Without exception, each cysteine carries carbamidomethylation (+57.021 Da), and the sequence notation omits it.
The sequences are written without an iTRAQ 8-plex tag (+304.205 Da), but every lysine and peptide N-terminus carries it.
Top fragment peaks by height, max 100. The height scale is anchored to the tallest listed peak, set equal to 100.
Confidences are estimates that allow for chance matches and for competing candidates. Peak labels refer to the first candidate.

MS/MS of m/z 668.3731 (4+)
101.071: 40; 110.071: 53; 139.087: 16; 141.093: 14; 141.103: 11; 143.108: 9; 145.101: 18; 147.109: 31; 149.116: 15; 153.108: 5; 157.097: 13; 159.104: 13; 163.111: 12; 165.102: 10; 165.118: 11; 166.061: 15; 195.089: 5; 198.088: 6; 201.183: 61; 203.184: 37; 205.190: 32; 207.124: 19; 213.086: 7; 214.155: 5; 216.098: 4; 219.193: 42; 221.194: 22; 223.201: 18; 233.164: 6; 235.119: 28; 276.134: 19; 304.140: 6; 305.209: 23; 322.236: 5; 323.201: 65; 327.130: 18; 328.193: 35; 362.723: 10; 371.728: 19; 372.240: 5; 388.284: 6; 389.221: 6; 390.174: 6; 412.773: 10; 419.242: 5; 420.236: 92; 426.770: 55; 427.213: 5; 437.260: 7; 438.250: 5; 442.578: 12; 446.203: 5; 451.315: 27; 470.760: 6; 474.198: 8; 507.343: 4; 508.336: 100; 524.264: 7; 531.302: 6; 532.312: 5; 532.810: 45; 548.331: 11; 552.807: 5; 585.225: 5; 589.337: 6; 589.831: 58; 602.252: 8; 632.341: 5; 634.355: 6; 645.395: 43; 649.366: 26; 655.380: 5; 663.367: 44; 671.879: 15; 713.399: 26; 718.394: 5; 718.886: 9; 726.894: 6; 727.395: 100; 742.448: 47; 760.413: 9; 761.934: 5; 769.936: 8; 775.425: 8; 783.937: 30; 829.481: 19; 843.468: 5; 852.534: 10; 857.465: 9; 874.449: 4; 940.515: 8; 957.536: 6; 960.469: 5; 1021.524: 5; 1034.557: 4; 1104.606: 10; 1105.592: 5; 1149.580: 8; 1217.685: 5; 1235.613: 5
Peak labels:
mz,ion
451.315,y1 +K
508.336,y2 +G
645.395,y3 +H
323.201,y3^2
742.448,y4 +P
371.728,y4^2
829.481,y5 +S
957.536,y6 +Q
1104.606,y7 +F
552.807,y7^2
1217.685,y8 +L
420.236,b1 +D
852.534,b2 +K
426.770,b2^2
532.810,b4^2 +PD
589.831,b5^2 +N
663.367,b6^2 +F
727.395,b7^2 +Q
783.937,b8^2 +L
857.465,b9^2 +F
940.515,y6-17
470.760,y6-17^2
718.394,b7-18^2
718.886,b7-17^2
775.425,b8-17^2
198.088,internal-QS-18
207.124,internal-PH-28
213.086,internal-PD
216.098,internal-QS
235.119,internal-PH
276.134,internal-FQ
327.130,internal-PDN
390.174,internal-NFQ
474.198,internal-PDNF
602.252,internal-PDNFQ
101.071,imm. Q
110.071,imm. H
305.209,tag ion
Match: DKPDNFQLFQSPHGK (99%)
Modified residues: only the fixed ones
Matched intensity: 59%
Cleavages seen: 13 of 14

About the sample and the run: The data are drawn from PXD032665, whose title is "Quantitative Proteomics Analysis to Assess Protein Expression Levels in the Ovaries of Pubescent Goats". Sample: Capra hircus. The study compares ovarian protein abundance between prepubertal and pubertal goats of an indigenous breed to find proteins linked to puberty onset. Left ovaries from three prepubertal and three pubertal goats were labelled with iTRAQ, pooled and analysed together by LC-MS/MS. Digested with trypsin. Tandem mass spectra were obtained on Q Exactive HF.